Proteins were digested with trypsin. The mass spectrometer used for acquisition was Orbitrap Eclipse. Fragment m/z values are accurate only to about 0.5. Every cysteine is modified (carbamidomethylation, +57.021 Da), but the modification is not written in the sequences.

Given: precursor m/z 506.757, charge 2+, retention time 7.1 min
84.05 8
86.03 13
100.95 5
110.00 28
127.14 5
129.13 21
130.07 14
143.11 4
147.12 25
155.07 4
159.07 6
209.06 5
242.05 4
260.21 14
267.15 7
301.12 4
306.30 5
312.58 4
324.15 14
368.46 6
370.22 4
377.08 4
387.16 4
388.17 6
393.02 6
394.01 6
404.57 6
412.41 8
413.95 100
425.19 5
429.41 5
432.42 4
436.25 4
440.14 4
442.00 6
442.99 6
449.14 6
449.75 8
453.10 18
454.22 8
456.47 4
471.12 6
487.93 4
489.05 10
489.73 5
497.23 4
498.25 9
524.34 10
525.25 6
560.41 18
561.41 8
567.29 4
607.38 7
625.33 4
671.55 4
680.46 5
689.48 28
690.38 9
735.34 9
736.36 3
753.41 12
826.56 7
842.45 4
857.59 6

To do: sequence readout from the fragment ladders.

The neutral mass of the precursor (m/z 506.757, 2+) is 1011.499 Da.

y series, read from the C-terminus, starting from water plus a proton (19.018):
y1 147.12: +128.10 = K/Q
y2 260.21: +113.09 = L/I
y3 388.17: +127.96 = K/Q
y5 560.41: +172.24 = perhaps A + T, or D + G (order unknown)
y6 689.48: +129.07 = E
y7 826.56: +137.08 = H
Delta mass, final y ion to intact peptide (MH+): 185.95 = perhaps W, or A + D, or E + G, or S + V (order unknown)

b-ion ladder, read starting at the N-terminus, from a single proton (1.007):
b 324.15: +323.14 = perhaps C(+57.02) + Y, or H + W (order unknown)
b 453.10: +128.95 = E
b 524.34: +71.24 = A
b 625.33: +100.99 = T
b 753.41: +128.08 = K/Q
From the final b ion to the whole peptide (MH+ minus water): 241.09 = perhaps K/Q + L/I (order unknown)

These singly charged ions give only part of the sequence: [gap 185.95]HEAT(K/Q)L(K/Q). Leu and Ile weigh the same, so both are written L.

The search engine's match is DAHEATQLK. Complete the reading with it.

DA accounts for the 185.95 gap (calc. 186.064).
The peptide's calculated mass is 1011.499 Da.

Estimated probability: 99%
Peak annotations: 413.95 (y7²⁺), 110.00 (imm. H), 689.48 (y6), 147.12 (y1), 129.13 (y1-H2O), 560.41 (y5), 453.10 (b4), 260.21 (y2), 324.15 (b3), 86.03 (imm. L/I), 753.41 (b7), 524.34 (b5), 690.38 (y6 M+1), 735.34 (b7-H2O), 561.41 (y5 M+1), 607.38 (b6-H2O), 826.56 (y7), 388.17 (y3), 159.07 (a2), 306.30 (b3-H2O), 625.33 (b6), 370.22 (y3-H2O)